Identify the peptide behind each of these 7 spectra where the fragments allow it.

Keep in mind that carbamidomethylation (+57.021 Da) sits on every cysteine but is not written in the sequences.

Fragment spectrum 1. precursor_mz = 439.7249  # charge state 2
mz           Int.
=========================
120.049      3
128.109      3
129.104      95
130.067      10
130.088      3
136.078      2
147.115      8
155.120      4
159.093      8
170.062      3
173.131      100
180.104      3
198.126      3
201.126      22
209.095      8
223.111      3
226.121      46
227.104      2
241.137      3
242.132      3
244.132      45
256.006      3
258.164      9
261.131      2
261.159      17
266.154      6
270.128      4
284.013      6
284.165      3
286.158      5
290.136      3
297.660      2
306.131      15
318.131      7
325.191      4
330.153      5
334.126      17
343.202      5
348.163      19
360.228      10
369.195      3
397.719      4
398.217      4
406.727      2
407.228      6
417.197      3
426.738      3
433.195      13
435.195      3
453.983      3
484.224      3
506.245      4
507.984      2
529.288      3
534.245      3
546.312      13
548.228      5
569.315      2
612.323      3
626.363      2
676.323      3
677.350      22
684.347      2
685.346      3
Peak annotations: 147.12 = y1, 261.16 = y2, 360.23 = y3, 546.31 = y4, 677.35 = y5, 201.13 = b2, 129.10 = y1-H2O, 130.09 = y1-NH3, 244.13 = y2-NH3, 343.20 = y3-NH3, 529.29 = y4-NH3, 173.13 = a2, 417.20 = MWV internal, 159.09 = imm. W
Proposed peptides:
#1 SLMWVNK isolated at M+1 (likely)
Neutral mass: 877.435 Da (M+1 peak)

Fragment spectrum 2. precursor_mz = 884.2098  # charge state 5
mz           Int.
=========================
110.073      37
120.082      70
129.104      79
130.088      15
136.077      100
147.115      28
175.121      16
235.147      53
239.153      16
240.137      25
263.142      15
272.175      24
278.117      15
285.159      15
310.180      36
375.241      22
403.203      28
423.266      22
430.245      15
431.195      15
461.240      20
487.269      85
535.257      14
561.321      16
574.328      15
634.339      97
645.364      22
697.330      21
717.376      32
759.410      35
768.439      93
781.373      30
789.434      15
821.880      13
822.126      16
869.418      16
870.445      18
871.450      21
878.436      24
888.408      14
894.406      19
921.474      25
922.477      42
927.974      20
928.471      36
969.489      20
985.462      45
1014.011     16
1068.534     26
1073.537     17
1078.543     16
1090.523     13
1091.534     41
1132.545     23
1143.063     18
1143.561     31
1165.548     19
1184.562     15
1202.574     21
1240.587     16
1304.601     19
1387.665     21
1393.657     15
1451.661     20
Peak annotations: 147.12 = y1, 461.24 = y4, 574.33 = y5, 645.36 = y6, 759.41 = y7, 922.48 = y8, 1165.55 = y10, 1393.66 = y12, 697.33 = y12++, 1387.67 = y24++, 129.10 = b2++, 878.44 = b15++, 927.97 = b16++, 1014.01 = b18++, 1078.54 = b19++, 1143.06 = b20++, 130.09 = y1-NH3, 969.49 = b17-H2O++, 110.07 = imm. H, 120.08 = imm. F, 136.08 = imm. Y, 928.47 = b16++ 13C, 1143.56 = b20++ 13C
Proposed peptides:
#1 KKEFEELIDSNHDGIVTAEELESYMDPMNEYNALNEAK isolated at M+1 (very likely)
Calculated monoisotopic mass: 4415.0097 Da | Share of listed intensity explained: 40% | Neutral mass: 4416.013 Da (M+1 peak)

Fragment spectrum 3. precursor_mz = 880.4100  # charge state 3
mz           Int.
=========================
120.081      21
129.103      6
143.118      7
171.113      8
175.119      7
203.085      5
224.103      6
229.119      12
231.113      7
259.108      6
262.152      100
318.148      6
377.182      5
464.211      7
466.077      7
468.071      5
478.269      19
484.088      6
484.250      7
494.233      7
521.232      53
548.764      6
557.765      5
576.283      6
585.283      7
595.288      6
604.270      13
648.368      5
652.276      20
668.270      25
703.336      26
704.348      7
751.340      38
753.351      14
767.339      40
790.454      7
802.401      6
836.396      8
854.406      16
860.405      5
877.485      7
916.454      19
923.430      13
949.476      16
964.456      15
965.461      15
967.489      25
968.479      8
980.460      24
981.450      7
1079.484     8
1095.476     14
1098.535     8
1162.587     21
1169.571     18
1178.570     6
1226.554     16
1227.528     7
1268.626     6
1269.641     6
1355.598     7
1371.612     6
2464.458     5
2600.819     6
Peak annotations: 175.12 = y1, 262.15 = y2, 377.18 = y3, 464.21 = y4, 521.23 = y5, 668.27 = y6, 767.34 = y7, 923.43 = y9, 980.46 = y10, 1095.48 = y11, 494.23 = b5, 595.29 = b6, 753.35 = b8, 854.41 = b9, 967.49 = b10, 484.25 = b10++, 1098.54 = b11, 1169.57 = b12, 585.28 = b12++, 1268.63 = b13, 604.27 = y6-CH4SO, 703.34 = y7-CH4SO, 916.45 = y10-CH4SO, 836.40 = b9-H2O, 949.48 = b10-H2O, 576.28 = b12-H2O++, 1079.48 = b22-H2O++, 143.12 = AV-CO internal, 171.11 = AV internal, 203.09 = MA internal, 229.12 = EV internal, 120.08 = imm. F
Proposed peptides:
#1 AGEVHTGTTIMAVEFDGGVVM(ox)GSDSR (near certain)
Calculated monoisotopic mass: 2638.2003 Da | Share of listed intensity explained: 65% | Neutral mass: 2638.208 Da

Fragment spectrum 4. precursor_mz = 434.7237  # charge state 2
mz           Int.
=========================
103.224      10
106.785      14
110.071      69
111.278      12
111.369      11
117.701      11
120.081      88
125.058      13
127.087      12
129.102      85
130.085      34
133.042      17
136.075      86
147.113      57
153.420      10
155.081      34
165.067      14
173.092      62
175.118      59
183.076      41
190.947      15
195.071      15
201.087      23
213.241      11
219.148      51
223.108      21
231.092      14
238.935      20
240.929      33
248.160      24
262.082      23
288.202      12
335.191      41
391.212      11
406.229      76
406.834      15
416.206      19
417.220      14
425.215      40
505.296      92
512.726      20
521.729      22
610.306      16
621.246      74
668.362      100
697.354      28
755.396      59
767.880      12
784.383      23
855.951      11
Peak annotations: 147.11 = y1, 248.16 = y2, 335.19 = y3, 406.23 = y4, 505.30 = y5, 668.36 = y6, 755.40 = y7, 201.09 = b2, 129.10 = y1-H2O, 130.09 = y1-NH3, 183.08 = b2-H2O, 173.09 = a2, 136.08 = imm. Y
Proposed peptides:
#1 (ac)-ASYVASTK (near certain)
Calculated monoisotopic mass: 867.4338 Da | Share of listed intensity explained: 47% | Neutral mass: 867.433 Da

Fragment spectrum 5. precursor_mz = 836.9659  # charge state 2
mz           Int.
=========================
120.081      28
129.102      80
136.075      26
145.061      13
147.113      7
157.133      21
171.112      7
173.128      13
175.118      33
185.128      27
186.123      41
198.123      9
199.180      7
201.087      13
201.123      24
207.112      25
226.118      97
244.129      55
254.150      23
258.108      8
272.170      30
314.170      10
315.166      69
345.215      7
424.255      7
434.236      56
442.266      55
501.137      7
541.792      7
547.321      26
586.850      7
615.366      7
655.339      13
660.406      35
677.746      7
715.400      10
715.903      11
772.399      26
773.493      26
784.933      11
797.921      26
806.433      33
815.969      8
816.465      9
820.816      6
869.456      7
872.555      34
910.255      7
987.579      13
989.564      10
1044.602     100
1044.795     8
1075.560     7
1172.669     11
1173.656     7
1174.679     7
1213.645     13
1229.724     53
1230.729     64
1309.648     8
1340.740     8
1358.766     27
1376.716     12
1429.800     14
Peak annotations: 175.12 = y1, 434.24 = y4, 547.32 = y5, 660.41 = y6, 773.49 = y7, 872.56 = y8, 987.58 = y9, 1044.60 = y10, 586.85 = y11++, 1229.72 = y12, 615.37 = y12++, 1358.77 = y13, 1429.80 = y14, 715.40 = y14++, 145.06 = b1, 244.13 = b2, 315.17 = b3, 1340.74 = y13-H2O, 226.12 = b2-H2O, 171.11 = VA internal, 186.12 = GK internal, 201.09 = AE internal, 258.11 = AEG internal, 715.90 = y14++ 13C, 1230.73 = y12 13C
Proposed peptides:
#1 (carb)-TVAEGKGDVILIGTTR (near certain)
Calculated monoisotopic mass: 1671.9155 Da | Share of listed intensity explained: 56% | Neutral mass: 1671.917 Da

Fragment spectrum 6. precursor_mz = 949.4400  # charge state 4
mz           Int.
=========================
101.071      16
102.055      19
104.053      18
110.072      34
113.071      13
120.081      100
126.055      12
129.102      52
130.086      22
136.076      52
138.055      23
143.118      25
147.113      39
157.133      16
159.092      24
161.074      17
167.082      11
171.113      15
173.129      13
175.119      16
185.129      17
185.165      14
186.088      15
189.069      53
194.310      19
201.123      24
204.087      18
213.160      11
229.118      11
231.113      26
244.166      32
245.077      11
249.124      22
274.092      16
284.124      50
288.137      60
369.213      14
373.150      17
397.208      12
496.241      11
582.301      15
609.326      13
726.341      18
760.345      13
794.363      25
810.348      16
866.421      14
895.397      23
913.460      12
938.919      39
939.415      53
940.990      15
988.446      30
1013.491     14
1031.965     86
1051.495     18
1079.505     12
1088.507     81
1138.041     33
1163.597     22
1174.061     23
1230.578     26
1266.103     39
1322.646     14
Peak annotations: 175.12 = y1, 794.36 = y6, 810.35 = y14++, 895.40 = y16++, 938.92 = y17++, 988.45 = y18++, 1031.97 = y19++, 1088.51 = y20++, 1138.04 = y21++, 1230.58 = y23++, 1266.10 = y24++, 1322.65 = y25++, 189.07 = b2, 288.14 = b3, 1079.51 = y20-H2O++, 161.07 = a2, 143.12 = AV-CO internal, 157.13 = LA-CO internal, 171.11 = AV internal, 173.13 = IS-CO internal, 185.13 = LA internal, 185.17 = VL-CO internal, 186.09 = AN internal, 201.12 = IS internal, 213.16 = VL internal, 229.12 = LD internal, 245.08 = DE internal, 102.06 = imm. E, 104.05 = imm. M, 110.07 = imm. H, 120.08 = imm. F, 136.08 = imm. Y, 939.42 = y17++ 13C
Proposed peptides:
#1 GMVLDEN(deam)YNNLANAVISVSGINHDVTSGDHGDYFR (long shot)
#2 GMVLDENYN(deam)NLANAVISVSGINHDVTSGDHGDYFR (long shot)
#3 GMVLDENYNNLANAVISVSGINHDVTSGDHGDYFR isolated at M+1 (long shot)
#4 GMVLDENYNN(deam)LANAVISVSGINHDVTSGDHGDYFR (long shot)
Neutral mass: 3793.731 Da

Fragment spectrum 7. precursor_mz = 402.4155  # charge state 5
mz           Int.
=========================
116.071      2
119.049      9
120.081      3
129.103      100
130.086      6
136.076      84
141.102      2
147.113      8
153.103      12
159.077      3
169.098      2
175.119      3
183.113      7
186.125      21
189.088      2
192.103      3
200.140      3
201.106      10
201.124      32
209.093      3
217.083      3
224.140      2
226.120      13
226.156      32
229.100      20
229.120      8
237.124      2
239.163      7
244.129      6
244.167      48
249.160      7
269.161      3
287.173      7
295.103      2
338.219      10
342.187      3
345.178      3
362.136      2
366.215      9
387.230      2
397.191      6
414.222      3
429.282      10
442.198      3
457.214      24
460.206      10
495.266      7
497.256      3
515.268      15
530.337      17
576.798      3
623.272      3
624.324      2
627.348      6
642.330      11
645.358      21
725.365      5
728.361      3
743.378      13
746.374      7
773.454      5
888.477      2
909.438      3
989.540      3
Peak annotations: 147.11 = y1, 244.17 = y2, 429.28 = y4, 530.34 = y5, 645.36 = y6, 773.45 = y7, 387.23 = y7++, 888.48 = y8, 989.54 = y9, 495.27 = y9++, 576.80 = y10++, 159.08 = b2, 287.17 = b3, 515.27 = b5, 743.38 = b7, 129.10 = y1-H2O, 130.09 = y1-NH3, 226.16 = y2-H2O, 627.35 = y6-H2O, 269.16 = b3-H2O, 366.22 = b4-H2O, 497.26 = b5-H2O, 725.37 = b7-H2O, 186.13 = GK internal, 189.09 = TD-CO internal, 201.11 = PM-CO internal, 201.12 = IN(deam)-CO internal, 217.08 = TD internal, 229.10 = PM internal, 229.12 = IN(deam) internal, 244.13 = DK internal, 342.19 = PMI internal, 345.18 = TDK internal, 457.21 = PMIN(deam) internal, 460.21 = TDKD internal, 136.08 = imm. Y
Proposed peptides:
#1 TGKPMIN(deam)LYTDKDTGKPK (near certain)
Calculated monoisotopic mass: 2007.0347 Da | Share of listed intensity explained: 80% | Neutral mass: 2007.041 Da

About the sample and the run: Sample organism: Homo sapiens. The protease here was trypsin. The spectra were recorded with HCD fragmentation.